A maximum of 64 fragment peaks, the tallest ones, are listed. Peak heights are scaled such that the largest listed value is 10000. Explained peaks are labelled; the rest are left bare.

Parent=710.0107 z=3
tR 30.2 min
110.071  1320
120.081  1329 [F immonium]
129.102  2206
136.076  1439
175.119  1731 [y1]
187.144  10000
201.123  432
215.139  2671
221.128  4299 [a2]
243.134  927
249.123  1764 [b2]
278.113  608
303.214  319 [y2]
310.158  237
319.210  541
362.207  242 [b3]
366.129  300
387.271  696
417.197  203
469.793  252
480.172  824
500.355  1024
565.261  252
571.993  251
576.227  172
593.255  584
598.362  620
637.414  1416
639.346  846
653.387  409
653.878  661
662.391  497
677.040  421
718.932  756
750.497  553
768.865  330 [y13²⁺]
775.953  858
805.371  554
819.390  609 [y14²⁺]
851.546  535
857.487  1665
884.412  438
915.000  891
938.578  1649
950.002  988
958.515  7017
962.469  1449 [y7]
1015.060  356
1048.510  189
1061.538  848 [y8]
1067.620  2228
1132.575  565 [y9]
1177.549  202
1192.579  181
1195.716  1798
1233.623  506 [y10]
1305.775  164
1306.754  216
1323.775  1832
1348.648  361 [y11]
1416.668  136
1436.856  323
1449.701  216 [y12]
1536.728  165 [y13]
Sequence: TFLETSTDTAVTNEWEKR (firm)
Precursor error: -0.8 ppm | Share of listed intensity explained: 22% | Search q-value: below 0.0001 | Protein: Band 4.1-like protein 3 (EPB41L3, Q9Y2J2) | Organism: Homo sapiens | Measured neutral mass: 2127.010 Da

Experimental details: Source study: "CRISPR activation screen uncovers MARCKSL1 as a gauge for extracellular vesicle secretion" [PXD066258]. Source organism: Homo sapiens. TurboID streptavidin pull-down gel bands; reduction, alkylation, in-gel trypsin digestion. The digesting enzyme was trypsin. How were the ions fragmented? By HCD.